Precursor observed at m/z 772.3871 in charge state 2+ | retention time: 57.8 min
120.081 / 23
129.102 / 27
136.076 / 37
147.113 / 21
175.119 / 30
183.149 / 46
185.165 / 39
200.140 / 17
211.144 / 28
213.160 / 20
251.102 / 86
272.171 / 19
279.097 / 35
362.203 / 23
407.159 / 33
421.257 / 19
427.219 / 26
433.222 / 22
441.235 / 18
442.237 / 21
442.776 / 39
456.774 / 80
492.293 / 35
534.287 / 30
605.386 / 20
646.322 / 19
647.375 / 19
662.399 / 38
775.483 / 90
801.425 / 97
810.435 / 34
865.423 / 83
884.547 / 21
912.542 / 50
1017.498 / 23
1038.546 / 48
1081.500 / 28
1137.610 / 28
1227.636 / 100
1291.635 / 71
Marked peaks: 147.113 y1 +K, 362.203 y3 +SQ, 534.287 y5 +TA, 647.375 y6 +L, 810.435 y7 +Y, 1038.546 y9 +DI, 1137.610 y10 +V, 279.097 b2 +DY, 407.159 b3 +Q, 129.102 y1-H2O, 251.102 a2, 136.076 Imm-Y
Proposed peptide: DYQVDIYLTASQK
Estimated probability: 0.99
Mods: none; Molecular formula: C69H106N16O24; Share of listed intensity explained: 27%; Cleavages seen: 8 of 12; Precursor neutral mass: 1542.760 Da

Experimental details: Sample conditions: organism: Metallosphaera javensis and Candidatus Micrarchaeota ARM-1; material: whole cells; treatment: co-culture with symbiont ARM-1. Protease: trypsin. Acquisition: HCD on Orbitrap Exploris 480.